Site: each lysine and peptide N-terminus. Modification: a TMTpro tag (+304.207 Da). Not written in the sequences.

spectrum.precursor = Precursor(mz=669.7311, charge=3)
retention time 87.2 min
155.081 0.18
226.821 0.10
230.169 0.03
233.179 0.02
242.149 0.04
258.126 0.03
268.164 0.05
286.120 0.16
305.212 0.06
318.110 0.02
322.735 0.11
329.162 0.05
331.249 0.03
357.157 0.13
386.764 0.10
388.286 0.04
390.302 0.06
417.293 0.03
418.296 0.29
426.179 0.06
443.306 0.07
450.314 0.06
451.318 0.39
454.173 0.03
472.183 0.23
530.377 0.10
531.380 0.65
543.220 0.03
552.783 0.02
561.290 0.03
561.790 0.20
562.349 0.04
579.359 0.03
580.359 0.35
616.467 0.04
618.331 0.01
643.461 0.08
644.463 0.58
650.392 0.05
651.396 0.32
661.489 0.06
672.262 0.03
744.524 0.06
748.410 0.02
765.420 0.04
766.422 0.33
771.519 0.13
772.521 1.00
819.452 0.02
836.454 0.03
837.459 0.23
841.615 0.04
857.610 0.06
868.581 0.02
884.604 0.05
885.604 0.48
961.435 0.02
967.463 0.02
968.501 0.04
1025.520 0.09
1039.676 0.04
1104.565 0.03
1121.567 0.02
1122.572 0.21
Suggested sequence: ILIQLPGMADAEK (very strong, 99%)
Modified residues: only the fixed ones | Elemental formula: C78[13C]14H157N17[15N]4O25S | Precursor error: -0.8 ppm | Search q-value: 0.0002 | Taxon: Bdellovibrio bacteriovorus | Order taken from the database: none
Assignments: 155.081 is int. PG | 242.149 is int. IQ | 268.164 is int. LPG | 286.120 is int. PGM | 305.212 is tag ion | 318.110 is int. MAD | 357.157 is int. PGMA | 390.302 is a1 | 418.296 is b1 | 451.318 is y1 | 472.183 is int. PGMAD | 531.380 is b2 | 543.220 is int. PGMADA | 552.783 is y8-H2O(2+) | 561.790 is y8(2+) | 562.349 is y2-H2O | 580.359 is y2 | 616.467 is a3 | 618.331 is y9(2+) | 644.463 is b3 | 651.396 is y3 | 744.524 is a4 | 748.410 is y4-H2O | 766.422 is y4 | 772.521 is b4 | 819.452 is y5-H2O | 837.459 is y5 | 857.610 is a5 | 868.581 is b5-NH3 | 885.604 is b5 | 968.501 is y6 | 1025.520 is y7 | 1039.676 is b7 | 1104.565 is y8-H2O | 1122.572 is y8

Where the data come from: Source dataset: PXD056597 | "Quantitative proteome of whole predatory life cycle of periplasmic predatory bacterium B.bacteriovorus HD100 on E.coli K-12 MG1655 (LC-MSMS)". The biological material was derived from Bdellovibrio bacteriovorus HD100. Conditions of this sample: strain: HD100 and K-12 MG1655; material: cell pellet; genotype: wild type; medium: Ca/HEPES buffer. Digestion enzyme: trypsin. Data were collected on Orbitrap Fusion Lumos.